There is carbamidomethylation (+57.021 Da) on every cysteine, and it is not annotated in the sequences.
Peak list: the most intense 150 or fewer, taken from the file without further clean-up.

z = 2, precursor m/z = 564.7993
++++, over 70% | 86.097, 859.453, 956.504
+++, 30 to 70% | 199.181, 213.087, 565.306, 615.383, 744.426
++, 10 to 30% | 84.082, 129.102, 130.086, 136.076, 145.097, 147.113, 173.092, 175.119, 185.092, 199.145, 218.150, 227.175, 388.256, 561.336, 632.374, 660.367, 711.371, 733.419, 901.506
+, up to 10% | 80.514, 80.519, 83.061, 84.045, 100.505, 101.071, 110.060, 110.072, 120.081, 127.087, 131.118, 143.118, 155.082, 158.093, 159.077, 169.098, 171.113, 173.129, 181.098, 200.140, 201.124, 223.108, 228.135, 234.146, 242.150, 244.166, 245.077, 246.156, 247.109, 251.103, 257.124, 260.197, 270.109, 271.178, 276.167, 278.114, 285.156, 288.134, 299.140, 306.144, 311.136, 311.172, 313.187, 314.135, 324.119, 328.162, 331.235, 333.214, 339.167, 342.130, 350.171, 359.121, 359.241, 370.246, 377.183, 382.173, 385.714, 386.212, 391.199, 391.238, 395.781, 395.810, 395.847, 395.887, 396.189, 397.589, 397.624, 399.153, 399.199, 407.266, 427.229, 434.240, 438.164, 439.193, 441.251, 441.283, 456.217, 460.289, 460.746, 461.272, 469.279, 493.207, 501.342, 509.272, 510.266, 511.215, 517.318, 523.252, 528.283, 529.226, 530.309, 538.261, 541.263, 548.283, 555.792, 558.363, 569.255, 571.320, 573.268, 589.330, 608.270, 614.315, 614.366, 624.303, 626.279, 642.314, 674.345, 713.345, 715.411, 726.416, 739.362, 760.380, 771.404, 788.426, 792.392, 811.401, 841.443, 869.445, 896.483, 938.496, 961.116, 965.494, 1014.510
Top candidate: ATPDEGGLGLAK
Confidence in the match: 99%
Not ruled out: none
Formula: C48H81N13O18 | Calculated mass: 1127.5823 Da | Mass error: +1.6 ppm | Matched intensity: 53% | Backbone bonds with an ion: 10 of 11
Explained peaks:
84.045	E-H2O immonium
84.082	K-NH3 immonium
86.097	L/I immonium
129.102	y1-H2O
130.086	y1-NH3
143.118	internal-GL-CO
145.097	a2
147.113	y1
155.082	b2-H2O
171.113	internal-GL
173.092	b2
185.092	internal-PD-CO
200.140	y2-H2O
201.124	y2-NH3
213.087	internal-PD
218.150	y2
228.135	internal-GGL
242.150	a3
245.077	internal-DE
285.156	internal-GGLG
314.135	internal-TPD
324.119	internal-PDE-H2O
331.235	y3
342.130	internal-PDE
359.121	internal-DEGG
370.246	y4-H2O
388.256	y4
399.153	internal-PDEG
501.342	y5
555.792	p-H2O++
558.363	y6
569.255	internal-PDEGGL
615.383	y7
726.416	y8-H2O
744.426	y8
841.443	y9-H2O
859.453	y9
938.496	y10-H2O
956.504	y10
Further peaks fit a co-eluting peptide: LIIQAQQVSK (2+), giving b2 227.175, y2 234.146, y3 333.214, y4 461.272, y5 589.330, y6 660.367, y7 788.426, y8 901.506

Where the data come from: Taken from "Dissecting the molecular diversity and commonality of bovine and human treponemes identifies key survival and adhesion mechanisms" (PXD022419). Sample conditions: organism: Treponema phagedenis; material: cell pellet. The proteins underwent trypsin digestion. Instrument: Q Exactive.